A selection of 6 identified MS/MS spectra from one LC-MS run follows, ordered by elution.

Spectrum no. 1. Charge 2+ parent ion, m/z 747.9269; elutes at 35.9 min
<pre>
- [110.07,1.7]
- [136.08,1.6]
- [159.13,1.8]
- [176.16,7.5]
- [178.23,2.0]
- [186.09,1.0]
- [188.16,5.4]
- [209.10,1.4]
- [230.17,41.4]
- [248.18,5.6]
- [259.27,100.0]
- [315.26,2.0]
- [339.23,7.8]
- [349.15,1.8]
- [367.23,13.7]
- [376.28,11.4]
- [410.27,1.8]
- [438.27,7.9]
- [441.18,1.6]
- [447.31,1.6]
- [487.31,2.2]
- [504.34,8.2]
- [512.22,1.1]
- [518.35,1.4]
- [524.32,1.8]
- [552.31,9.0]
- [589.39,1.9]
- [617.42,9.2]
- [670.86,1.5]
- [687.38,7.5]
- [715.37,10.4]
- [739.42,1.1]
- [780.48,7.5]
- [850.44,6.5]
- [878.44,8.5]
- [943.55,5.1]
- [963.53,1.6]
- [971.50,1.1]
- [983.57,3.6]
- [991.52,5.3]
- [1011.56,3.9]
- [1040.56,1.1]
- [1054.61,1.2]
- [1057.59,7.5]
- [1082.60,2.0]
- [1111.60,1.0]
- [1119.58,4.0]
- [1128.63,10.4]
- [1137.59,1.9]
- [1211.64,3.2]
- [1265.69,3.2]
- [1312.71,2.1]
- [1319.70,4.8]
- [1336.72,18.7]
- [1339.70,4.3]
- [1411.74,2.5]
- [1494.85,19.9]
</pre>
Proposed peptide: (+229.16)-HANYYLQK(+229.16)
Posterior probability: 99%
Mods: a TMT 6/10/11-plex tag on the N-terminus and a TMT 6/10/11-plex tag on K8
Elemental formula: C64[13C]8H109N15[15N]2O17
Precursor error: -0.3 ppm
Bonds covered: 7 of 7
Matched peaks: y1 at 376.28, y2 at 504.34, y3 at 617.42, y4 at 780.48, y5 at 943.55, y6 at 1057.59, y7 at 1128.63, b1 at 367.23, b2 at 438.27, b3 at 552.31, b4 at 715.37, b5 at 878.44, b6 at 991.52, b7 at 1119.58, y2-NH3 at 487.31, y6-NH3 at 1040.56, y7-NH3 at 1111.60, a1 at 339.23, a2 at 410.27, a3 at 524.32, a4 at 687.38, a5 at 850.44, a6 at 963.53, p-NH3 2+ at 739.42, p at 1494.85, int. ANY at 349.15, int. NYY at 441.18, int. ANYY at 512.22, imm(H) at 110.07, imm(Y) at 136.08, cleaved tag at 230.17

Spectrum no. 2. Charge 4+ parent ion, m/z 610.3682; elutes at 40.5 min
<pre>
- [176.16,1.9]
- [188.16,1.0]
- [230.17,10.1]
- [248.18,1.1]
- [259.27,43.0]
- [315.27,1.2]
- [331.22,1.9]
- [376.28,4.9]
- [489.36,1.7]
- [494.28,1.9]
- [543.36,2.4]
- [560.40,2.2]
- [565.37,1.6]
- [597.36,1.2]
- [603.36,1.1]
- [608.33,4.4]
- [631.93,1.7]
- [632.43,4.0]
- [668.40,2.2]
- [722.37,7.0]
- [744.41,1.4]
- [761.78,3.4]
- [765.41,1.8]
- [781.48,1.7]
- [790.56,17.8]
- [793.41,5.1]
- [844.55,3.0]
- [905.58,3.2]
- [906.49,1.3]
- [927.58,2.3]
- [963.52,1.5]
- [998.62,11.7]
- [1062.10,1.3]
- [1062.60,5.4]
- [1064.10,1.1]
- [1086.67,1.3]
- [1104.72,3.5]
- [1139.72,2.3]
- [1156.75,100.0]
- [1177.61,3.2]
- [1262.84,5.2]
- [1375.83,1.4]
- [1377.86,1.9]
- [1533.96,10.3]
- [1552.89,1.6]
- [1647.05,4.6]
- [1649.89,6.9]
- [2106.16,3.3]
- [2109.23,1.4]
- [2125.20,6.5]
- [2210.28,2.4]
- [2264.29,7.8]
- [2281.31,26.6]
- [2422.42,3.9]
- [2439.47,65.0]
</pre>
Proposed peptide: (+229.16)-TYNNAIGVDK(+229.16)NGK(+229.16)K(+229.16)
Posterior probability: 90%
Mods: a TMT 6/10/11-plex tag on the N-terminus, a TMT 6/10/11-plex tag on K10, a TMT 6/10/11-plex tag on K13 and a TMT 6/10/11-plex tag on K14
Elemental formula: C97[13C]16H188N24[15N]4O30
Precursor error: -1.1 ppm
Bonds covered: 10 of 13
Matched peaks: y1 at 376.28, y3 at 790.56, b1 at 331.22, b2 at 494.28, b3 at 608.33, b4 at 722.37, b5 at 793.41, b6 at 906.49, b7 at 963.52, b9 at 1177.61, a5 at 765.41, cleaved tag at 230.17

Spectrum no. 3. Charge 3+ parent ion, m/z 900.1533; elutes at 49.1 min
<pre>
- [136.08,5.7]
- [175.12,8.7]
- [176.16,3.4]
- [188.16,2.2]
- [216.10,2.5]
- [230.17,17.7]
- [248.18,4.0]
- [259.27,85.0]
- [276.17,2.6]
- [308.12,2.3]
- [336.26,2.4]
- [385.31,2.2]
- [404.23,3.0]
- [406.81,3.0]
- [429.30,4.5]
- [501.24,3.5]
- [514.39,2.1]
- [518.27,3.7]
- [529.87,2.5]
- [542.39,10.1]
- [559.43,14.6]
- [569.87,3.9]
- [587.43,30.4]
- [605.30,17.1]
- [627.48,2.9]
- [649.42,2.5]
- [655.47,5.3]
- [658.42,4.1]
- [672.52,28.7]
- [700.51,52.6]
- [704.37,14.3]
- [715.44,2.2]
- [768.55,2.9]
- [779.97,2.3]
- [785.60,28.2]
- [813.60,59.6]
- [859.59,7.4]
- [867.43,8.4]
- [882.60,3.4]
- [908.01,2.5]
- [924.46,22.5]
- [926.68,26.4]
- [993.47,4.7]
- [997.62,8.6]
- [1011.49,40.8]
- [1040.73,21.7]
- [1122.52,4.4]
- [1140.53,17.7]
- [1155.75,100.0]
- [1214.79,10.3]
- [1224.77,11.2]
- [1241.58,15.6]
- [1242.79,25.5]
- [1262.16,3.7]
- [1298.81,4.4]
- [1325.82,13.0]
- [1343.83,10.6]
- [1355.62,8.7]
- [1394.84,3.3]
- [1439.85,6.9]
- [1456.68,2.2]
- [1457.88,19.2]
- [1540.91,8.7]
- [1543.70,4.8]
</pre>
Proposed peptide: (+229.16)-K(+229.16)LILNDSTNTESGYVSNQTR
Posterior probability: 99%
Mods: a TMT 6/10/11-plex tag on the N-terminus and a TMT 6/10/11-plex tag on K1
Elemental formula: C109[13C]8H194N30[15N]2O40
Precursor error: +1.5 ppm
Bonds covered: 19 of 19
Matched peaks: y1 at 175.12, y2 at 276.17, y3 at 404.23, y4 at 518.27, y5 at 605.30, y6 at 704.37, y7 at 867.43, y8 at 924.46, y9 at 1011.49, y10 at 1140.53, y11 at 1241.58, y12 at 1355.62, y13 at 1456.68, y14 at 1543.70, b1 at 587.43, b2 at 700.51, b3 at 813.60, b4 at 926.68, b5 at 1040.73, b6 at 1155.75, b7 at 1242.79, b8 at 1343.83, b9 at 1457.88, b10 2+ at 779.97, y4-NH3 at 501.24, y10-H2O at 1122.52, b6-NH3 2+ at 569.87, b7-H2O at 1224.77, b8-H2O at 1325.82, b10-H2O at 1540.91, b13-NH3 2+ at 908.01, a1 at 559.43, a2 at 672.52, a3 at 785.60, a7 at 1214.79, int. TN at 216.10, int. SGY at 308.12, imm(Y) at 136.08, cleaved tag at 230.17

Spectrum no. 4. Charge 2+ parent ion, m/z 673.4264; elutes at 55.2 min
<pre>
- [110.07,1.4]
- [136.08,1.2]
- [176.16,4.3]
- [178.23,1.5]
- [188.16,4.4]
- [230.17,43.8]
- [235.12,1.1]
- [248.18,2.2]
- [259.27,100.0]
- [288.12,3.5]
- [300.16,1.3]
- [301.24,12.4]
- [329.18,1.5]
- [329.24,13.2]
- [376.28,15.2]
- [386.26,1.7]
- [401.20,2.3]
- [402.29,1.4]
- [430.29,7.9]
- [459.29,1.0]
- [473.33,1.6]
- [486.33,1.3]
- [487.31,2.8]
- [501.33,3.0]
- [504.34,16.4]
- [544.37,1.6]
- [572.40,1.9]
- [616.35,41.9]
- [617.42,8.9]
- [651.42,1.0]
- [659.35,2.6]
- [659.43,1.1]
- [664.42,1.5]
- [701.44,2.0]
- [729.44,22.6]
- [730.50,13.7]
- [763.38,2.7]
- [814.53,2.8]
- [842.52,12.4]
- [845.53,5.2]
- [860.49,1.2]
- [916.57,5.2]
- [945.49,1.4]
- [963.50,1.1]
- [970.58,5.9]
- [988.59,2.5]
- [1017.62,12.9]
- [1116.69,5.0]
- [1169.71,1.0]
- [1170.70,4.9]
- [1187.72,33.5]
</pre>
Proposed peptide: (+229.16)-VTADLIQK(+229.16)
Posterior probability: 99%
Mods: a TMT 6/10/11-plex tag on the N-terminus and a TMT 6/10/11-plex tag on K8
Elemental formula: C55[13C]8H110N12[15N]2O17
Precursor error: +0.0 ppm
Bonds covered: 7 of 7
Matched peaks: y1 at 376.28, y2 at 504.34, y3 at 617.42, y4 at 730.50, y5 at 845.53, y6 at 916.57, y7 at 1017.62, b1 at 329.24, b2 at 430.29, b3 at 501.33, b4 at 616.35, b5 at 729.44, b6 at 842.52, b7 at 970.58, y2-H2O at 486.33, y2-NH3 at 487.31, a1 at 301.24, a2 at 402.29, a3 at 473.33, a5 at 701.44, a6 at 814.53, p-H2O 2+ at 664.42, int. TAD at 288.12, int. ADL at 300.16, int. TADL at 401.20, cleaved tag at 230.17

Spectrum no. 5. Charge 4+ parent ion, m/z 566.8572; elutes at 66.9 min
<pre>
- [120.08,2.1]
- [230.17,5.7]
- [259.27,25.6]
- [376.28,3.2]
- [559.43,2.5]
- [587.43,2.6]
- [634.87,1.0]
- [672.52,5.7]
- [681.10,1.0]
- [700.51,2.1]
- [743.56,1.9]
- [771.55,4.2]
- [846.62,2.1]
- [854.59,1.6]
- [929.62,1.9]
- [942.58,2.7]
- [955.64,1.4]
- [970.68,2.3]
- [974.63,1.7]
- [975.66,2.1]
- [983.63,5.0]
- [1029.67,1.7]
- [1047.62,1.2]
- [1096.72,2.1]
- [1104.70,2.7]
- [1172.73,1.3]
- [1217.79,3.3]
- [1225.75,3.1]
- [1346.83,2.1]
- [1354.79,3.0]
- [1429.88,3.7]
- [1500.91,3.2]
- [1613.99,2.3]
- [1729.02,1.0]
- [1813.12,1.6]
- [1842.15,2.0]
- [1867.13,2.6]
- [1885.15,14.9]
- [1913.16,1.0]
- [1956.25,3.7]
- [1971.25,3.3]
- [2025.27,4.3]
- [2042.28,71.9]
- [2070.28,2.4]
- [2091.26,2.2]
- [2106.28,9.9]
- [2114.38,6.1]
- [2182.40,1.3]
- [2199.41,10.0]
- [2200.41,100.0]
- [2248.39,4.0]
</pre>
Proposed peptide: (+229.16)-K(+229.16)IAM(+15.99)EIEELK(+229.16)K(+229.16)
Posterior probability: 90%
Mods: a TMT 6/10/11-plex tag on the N-terminus, a TMT 6/10/11-plex tag on K1, oxidation on M4, a TMT 6/10/11-plex tag on K10 and a TMT 6/10/11-plex tag on K11
Elemental formula: C91[13C]16H186N18[15N]4O27S
Precursor error: +0.0 ppm
Bonds covered: 9 of 10
Matched peaks: y1 at 376.28, y3 at 846.62, y4 at 975.66, y5 at 1104.70, y6 at 1217.79, y7 at 1346.83, b1 at 587.43, b2 at 700.51, b3 at 771.55, b5 at 1047.62, y8-CH4SO at 1429.88, y9-CH4SO at 1500.91, y10-CH4SO at 1613.99, b4-CH4SO at 854.59, b5-CH4SO at 983.63, b7-CH4SO at 1225.75, b8-CH4SO at 1354.79, a1 at 559.43, a2 at 672.52, a3 at 743.56, cleaved tag at 230.17

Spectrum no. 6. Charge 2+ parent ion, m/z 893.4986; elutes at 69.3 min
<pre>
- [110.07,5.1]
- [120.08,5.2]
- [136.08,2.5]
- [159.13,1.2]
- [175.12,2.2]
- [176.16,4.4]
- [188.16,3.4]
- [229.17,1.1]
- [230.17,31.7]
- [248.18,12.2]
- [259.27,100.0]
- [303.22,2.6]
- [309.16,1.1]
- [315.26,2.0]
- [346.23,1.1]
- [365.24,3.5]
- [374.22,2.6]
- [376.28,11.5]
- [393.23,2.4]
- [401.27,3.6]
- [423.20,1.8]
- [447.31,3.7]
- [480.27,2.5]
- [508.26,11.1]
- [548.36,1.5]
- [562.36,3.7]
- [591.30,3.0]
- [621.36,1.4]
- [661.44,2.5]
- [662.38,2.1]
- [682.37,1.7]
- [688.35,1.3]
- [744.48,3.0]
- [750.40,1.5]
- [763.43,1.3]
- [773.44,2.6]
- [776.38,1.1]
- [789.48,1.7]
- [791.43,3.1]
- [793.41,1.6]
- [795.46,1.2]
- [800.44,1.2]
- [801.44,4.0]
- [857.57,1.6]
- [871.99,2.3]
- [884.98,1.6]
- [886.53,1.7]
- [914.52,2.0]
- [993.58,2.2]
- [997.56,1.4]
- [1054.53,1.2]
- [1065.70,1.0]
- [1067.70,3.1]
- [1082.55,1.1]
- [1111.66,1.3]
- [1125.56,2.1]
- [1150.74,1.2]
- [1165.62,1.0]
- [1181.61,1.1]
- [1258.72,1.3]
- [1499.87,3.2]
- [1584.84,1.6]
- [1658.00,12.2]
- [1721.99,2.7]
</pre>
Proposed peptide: (+229.16)-YDM(+15.99)PIIM(+15.99)LTAK(+229.16)
Posterior probability: 90%
Mods: a TMT 6/10/11-plex tag on the N-terminus, oxidation on M3, oxidation on M7 and a TMT 6/10/11-plex tag on K11
Elemental formula: C75[13C]8H138N14[15N]2O22S2
Precursor error: +0.2 ppm
Bonds covered: 6 of 10
Matched peaks: y1 at 376.28, y2 at 447.31, y3 at 548.36, b1 at 393.23, b2 at 508.26, b7 at 1125.56, y5-CH4SO at 744.48, y6-CH4SO at 857.57, y8-CH4SO at 1067.70, b3-CH4SO at 591.30, b4-CH4SO at 688.35, b5-CH4SO at 801.44, b6-CH4SO at 914.52, a1 at 365.24, a2 at 480.27, imm(Y) at 136.08, cleaved tag at 230.17

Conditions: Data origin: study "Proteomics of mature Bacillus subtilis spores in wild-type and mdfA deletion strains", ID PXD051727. organism=Bacillus subtilis PY79. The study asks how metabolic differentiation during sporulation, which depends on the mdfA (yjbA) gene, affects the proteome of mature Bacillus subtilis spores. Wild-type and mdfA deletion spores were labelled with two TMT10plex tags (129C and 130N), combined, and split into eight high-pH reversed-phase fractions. Spores lysed in 8 M urea, reduced with TCEP, alkylated with chloroacetamide, digested with LysC and trypsin, C18 desalted, TMT10plex labelled, high-pH reversed-phase fractionated into 8 fractions; nano-UPLC C18 with Orbitrap Fusion Lumos HCD data-dependent acquisition. Conditions of this sample: strain: PY79; material: mature spores; extract: high pH reversed-phase peptide fraction; fraction: 5. Cleaved with trypsin.